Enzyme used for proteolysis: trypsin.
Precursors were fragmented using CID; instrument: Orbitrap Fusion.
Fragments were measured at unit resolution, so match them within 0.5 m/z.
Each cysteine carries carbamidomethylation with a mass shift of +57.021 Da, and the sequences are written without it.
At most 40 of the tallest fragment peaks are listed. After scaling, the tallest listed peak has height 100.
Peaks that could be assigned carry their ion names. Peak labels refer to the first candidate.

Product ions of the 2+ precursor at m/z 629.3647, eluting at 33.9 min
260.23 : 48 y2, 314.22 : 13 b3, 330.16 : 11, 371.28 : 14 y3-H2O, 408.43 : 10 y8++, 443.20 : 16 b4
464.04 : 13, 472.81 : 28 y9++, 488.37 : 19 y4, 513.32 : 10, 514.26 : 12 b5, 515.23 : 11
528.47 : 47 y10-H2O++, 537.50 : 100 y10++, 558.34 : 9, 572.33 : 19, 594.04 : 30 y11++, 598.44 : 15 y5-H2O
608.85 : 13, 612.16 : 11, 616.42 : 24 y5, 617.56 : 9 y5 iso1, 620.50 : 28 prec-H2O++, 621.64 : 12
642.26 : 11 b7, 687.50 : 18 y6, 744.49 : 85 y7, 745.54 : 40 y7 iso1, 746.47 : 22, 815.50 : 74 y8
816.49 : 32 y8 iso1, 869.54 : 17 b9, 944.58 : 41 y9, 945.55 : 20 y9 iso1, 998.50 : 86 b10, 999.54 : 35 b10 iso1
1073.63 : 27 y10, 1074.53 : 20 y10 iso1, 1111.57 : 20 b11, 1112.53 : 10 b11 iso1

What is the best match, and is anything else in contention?
ALEEAGAKVELK
Probability: 99%
Next best: none close

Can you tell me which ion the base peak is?
It is y10++ at m/z 537.50: the last 10 residues (EEAGAKVELK), charge 2+.